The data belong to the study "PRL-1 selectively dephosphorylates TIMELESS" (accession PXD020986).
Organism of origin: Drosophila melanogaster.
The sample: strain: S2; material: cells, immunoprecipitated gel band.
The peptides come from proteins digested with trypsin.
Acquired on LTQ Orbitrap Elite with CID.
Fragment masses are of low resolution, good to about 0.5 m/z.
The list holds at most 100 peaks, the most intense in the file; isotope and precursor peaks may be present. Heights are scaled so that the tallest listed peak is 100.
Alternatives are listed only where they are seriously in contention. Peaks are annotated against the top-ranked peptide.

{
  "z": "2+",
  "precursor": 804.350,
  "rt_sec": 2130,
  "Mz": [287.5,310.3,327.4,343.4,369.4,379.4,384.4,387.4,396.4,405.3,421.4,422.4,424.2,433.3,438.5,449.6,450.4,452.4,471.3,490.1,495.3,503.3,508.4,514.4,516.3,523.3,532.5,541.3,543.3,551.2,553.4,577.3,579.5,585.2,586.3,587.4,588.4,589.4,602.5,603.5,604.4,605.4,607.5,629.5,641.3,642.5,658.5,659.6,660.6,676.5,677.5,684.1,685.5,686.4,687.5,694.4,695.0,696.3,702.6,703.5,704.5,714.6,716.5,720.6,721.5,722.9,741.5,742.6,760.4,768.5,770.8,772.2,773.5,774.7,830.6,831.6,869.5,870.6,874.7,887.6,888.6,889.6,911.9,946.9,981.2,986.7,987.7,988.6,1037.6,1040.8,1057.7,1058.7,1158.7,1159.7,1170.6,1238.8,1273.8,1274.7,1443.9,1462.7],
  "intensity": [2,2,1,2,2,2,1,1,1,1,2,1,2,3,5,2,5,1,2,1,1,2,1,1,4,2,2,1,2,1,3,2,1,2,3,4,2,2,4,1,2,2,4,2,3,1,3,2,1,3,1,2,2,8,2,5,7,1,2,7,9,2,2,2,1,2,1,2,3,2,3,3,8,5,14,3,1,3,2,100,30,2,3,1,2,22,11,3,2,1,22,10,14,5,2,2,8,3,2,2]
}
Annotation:
mz,ion
438.5,y3 +QYK
553.4,y4 +D
716.5,y5 +Y
773.5,y6 +G
830.6,y7 +G
887.6,y8 +G
986.7,y9 +V
1057.7,y10 +A
1158.7,y11 +T
1273.8,y12 +N[Deamidated]
694.4,y13^2 +N
450.4,b4
870.6,y8-NH3
433.3,b4-NH3
703.5,b7-H2O
704.5,b7-NH3
760.4,b8-H2O
774.7,y6 isotope
831.6,y7 isotope
888.6,y8 isotope
987.7,y9 isotope
1058.7,y10 isotope
1159.7,y11 isotope
1274.7,y12 isotope
Candidates, best first: {"YGNN[Deamidated]TAVGGGYDQYK": "90%", "YGN[Deamidated]NTAVGGGYDQYK": "10%"}
The doubt is over which residue is modified.
PTMs: deamidation on N4
Intensity explained: 66%
Bonds covered: 11 of 14
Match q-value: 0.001
Measured neutral mass: 1606.685 Da
Order not shown by the fragments: Y1-G2, Q13-K15